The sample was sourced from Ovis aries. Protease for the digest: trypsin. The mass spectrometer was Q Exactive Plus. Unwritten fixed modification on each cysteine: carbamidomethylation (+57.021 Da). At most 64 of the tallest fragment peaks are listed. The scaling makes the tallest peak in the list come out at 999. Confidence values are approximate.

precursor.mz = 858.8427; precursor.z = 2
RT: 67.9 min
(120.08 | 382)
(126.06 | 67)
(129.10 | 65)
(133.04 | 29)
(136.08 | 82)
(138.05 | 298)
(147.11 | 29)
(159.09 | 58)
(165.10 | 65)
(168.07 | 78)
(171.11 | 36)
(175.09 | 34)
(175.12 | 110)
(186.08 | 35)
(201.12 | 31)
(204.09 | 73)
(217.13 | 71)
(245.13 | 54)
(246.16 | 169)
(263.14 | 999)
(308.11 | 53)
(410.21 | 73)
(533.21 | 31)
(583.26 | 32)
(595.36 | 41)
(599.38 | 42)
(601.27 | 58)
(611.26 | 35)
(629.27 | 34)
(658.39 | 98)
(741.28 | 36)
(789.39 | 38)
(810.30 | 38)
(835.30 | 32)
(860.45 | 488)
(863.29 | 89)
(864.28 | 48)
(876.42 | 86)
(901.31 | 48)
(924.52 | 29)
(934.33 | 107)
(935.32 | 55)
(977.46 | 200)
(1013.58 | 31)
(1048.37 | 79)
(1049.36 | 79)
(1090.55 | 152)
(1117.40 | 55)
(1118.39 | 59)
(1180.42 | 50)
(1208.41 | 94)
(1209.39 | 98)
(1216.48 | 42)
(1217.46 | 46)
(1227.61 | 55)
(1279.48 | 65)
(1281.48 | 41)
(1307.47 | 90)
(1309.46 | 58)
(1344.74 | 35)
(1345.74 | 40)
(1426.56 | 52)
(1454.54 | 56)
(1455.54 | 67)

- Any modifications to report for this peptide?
  No, none to report.

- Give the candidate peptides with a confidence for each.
  FCSESDHANCVFPF (near certain, 99%)

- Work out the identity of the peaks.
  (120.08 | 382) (imm. F)
(126.06 | 67) (?)
(129.10 | 65) (?)
(133.04 | 29) (imm. C(cam))
(136.08 | 82) (?)
(138.05 | 298) (?)
(147.11 | 29) (?)
(159.09 | 58) (?)
(165.10 | 65) (?)
(168.07 | 78) (?)
(171.11 | 36) (?)
(175.09 | 34) (?)
(175.12 | 110) (?)
(186.08 | 35) (?)
(201.12 | 31) (?)
(204.09 | 73) (?)
(217.13 | 71) (?)
(245.13 | 54) (y2-H2O)
(246.16 | 169) (?)
(263.14 | 999) (y2)
(308.11 | 53) (b2)
(410.21 | 73) (y3)
(533.21 | 31) (?)
(583.26 | 32) (?)
(595.36 | 41) (?)
(599.38 | 42) (?)
(601.27 | 58) (?)
(611.26 | 35) (?)
(629.27 | 34) (?)
(658.39 | 98) (?)
(741.28 | 36) (?)
(789.39 | 38) (?)
(810.30 | 38) (?)
(835.30 | 32) (a7)
(860.45 | 488) (?)
(863.29 | 89) (b7)
(864.28 | 48) (?)
(876.42 | 86) (?)
(901.31 | 48) (?)
(924.52 | 29) (?)
(934.33 | 107) (b8)
(935.32 | 55) (?)
(977.46 | 200) (?)
(1013.58 | 31) (?)
(1048.37 | 79) (b9)
(1049.36 | 79) (?)
(1090.55 | 152) (?)
(1117.40 | 55) (?)
(1118.39 | 59) (?)
(1180.42 | 50) (a10)
(1208.41 | 94) (b10)
(1209.39 | 98) (?)
(1216.48 | 42) (?)
(1217.46 | 46) (?)
(1227.61 | 55) (?)
(1279.48 | 65) (a11)
(1281.48 | 41) (?)
(1307.47 | 90) (b11)
(1309.46 | 58) (?)
(1344.74 | 35) (?)
(1345.74 | 40) (?)
(1426.56 | 52) (?)
(1454.54 | 56) (b12)
(1455.54 | 67) (b12 M+1)

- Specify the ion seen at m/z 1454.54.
  m/z 1454.54 is labelled b12, which refers to the first 12 residues (FCSESDHANCVF), charge 1+.

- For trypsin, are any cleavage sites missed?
  No site was missed.

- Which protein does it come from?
  Binder of sperm 1 (rsvp14, B7VBV2), residues 80 to 93; it is shared, with other genes numbering 1.